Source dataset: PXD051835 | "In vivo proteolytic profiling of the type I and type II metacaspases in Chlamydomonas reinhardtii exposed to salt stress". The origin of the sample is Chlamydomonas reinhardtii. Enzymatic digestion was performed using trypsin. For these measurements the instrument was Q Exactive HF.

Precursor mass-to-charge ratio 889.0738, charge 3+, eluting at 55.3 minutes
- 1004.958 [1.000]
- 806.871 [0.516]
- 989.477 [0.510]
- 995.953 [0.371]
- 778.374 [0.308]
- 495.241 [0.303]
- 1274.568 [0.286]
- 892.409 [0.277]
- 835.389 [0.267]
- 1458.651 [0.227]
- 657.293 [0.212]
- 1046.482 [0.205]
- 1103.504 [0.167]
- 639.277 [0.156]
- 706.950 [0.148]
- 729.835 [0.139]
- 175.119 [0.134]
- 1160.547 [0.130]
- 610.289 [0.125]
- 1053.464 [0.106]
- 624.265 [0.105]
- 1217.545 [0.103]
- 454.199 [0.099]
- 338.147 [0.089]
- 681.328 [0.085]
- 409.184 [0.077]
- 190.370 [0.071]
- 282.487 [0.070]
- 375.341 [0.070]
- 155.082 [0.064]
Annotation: 155.08 int(PG), 175.12 y1, 454.20 b7-H2O, 495.24 y10++, 610.29 y5, 639.28 b9-H2O, 657.29 b9, 681.33 y6, 729.84 y17++, 778.37 y7, 806.87 y19++, 835.39 y8, 892.41 y9, 989.48 y10, 995.95 y25-H2O++, 1004.96 y25++, 1046.48 y11, 1053.46 b15, 1103.50 y12, 1160.55 y13, 1217.55 y14, 1274.57 y15, 1458.65 y17
Possible peptides:
- AGAGGSAGQPGAGGGPGPSGGGGGPGGPAGSYQR	0.90
Mods: none; Monoisotopic mass: 2664.2025 Da; Mass error: -1.1 ppm; Explained intensity: 90%; From protein: RRM domain-containing protein (CHLRE_02g095101v5, A0A2K3E1R0); Location: 1008-1041; Observed mass: 2664.200 Da